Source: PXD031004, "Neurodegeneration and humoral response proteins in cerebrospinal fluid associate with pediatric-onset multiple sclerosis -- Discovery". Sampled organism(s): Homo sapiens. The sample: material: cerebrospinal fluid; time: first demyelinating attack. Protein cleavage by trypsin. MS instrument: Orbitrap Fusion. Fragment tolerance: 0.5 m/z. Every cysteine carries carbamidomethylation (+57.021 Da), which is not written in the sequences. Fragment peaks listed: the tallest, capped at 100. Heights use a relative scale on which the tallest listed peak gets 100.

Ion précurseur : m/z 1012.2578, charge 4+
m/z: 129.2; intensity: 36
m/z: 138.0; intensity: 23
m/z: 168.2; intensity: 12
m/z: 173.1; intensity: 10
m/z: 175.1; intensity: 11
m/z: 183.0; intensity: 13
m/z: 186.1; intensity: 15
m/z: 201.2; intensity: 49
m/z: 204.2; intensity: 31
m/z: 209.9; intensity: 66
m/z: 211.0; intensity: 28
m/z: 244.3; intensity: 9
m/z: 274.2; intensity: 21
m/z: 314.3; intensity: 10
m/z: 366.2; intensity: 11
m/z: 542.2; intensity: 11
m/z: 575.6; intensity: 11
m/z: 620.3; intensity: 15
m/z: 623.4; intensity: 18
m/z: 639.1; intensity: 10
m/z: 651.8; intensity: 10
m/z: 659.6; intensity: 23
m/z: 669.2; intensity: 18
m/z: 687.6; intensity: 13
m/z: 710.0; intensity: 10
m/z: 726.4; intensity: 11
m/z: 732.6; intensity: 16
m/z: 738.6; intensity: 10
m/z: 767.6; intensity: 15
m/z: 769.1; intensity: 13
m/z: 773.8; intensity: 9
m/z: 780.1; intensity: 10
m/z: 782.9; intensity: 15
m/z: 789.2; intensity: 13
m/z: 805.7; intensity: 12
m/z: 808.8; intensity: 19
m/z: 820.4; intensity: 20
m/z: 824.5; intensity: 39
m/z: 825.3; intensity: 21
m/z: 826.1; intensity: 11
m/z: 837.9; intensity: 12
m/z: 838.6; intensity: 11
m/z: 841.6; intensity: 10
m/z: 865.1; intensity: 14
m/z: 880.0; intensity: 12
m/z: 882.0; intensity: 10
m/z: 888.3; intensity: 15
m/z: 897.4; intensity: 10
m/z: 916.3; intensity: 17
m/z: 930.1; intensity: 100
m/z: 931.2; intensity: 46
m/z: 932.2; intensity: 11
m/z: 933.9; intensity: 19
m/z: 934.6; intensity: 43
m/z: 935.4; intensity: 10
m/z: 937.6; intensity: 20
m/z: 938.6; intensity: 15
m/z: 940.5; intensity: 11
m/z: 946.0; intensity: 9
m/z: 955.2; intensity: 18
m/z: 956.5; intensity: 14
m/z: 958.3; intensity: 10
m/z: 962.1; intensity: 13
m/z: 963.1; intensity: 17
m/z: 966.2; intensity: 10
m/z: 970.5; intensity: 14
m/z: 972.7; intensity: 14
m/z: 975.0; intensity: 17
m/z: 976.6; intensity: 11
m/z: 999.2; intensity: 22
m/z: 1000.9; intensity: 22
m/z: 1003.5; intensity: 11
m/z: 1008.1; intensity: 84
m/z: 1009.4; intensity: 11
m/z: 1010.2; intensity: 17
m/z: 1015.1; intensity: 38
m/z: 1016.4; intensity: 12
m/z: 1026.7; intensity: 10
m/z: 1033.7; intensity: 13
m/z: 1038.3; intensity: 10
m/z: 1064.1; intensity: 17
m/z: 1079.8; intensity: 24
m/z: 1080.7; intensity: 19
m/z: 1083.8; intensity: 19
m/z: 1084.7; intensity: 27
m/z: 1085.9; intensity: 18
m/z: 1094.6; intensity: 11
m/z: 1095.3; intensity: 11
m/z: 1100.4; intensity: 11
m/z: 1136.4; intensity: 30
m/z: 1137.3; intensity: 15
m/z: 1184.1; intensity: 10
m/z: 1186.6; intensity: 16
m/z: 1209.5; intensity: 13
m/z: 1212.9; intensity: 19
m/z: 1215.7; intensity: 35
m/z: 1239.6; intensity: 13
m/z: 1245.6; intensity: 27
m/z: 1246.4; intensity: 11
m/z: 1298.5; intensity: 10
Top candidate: EALPSWLHWDSQSHTLEGLPLDTDKGVHYISVSATR - firm, 99%
Chemical formula: C181H273N49O57
Calculated mass: 4044.9970 Da
Error: +1.3 ppm
Matched intensity: 27%
Protein match: Dystroglycan 1 (DAG1, Q14118)
Location: 102-137
Species: Homo sapiens
Precursor neutral mass: 4045.002 Da
Ions assigned:
175.1 y1
620.3 y6
1033.7 y9
930.1 y17++
1015.1 y19++
1079.8 y20++
1136.4 y21++
1186.6 y22++
201.2 b2
314.3 b3
934.6 b8
837.9 b14++
1009.4 b17++
1094.6 b19++
173.1 a2
1038.3 b18++ or y28+++
1008.1 parent-H2O++++
935.4 b8 iso1